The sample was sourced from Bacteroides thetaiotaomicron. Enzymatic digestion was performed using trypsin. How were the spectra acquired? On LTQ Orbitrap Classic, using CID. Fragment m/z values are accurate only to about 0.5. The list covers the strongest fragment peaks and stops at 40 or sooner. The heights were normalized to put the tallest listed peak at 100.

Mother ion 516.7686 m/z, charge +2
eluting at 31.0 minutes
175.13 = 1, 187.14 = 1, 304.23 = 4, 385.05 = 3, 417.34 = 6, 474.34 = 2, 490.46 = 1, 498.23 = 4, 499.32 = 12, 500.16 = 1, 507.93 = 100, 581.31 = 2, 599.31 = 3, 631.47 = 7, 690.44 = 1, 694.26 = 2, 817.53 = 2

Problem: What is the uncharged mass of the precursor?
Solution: 1031.523 Da, from (m/z − 1.00728) × 2.

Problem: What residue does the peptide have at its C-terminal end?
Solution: Residue: arginine (R).

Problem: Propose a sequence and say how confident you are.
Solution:
1) QSGELTLER - near certain

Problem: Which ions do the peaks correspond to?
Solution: {"175.13": "y1+", "304.23": "y2+", "417.34": "y3+", "631.47": "y5+", "817.53": "y7+", "498.23": "b5-NH3+", "599.31": "b6-NH3+", "507.93": "precursor-H2O++"}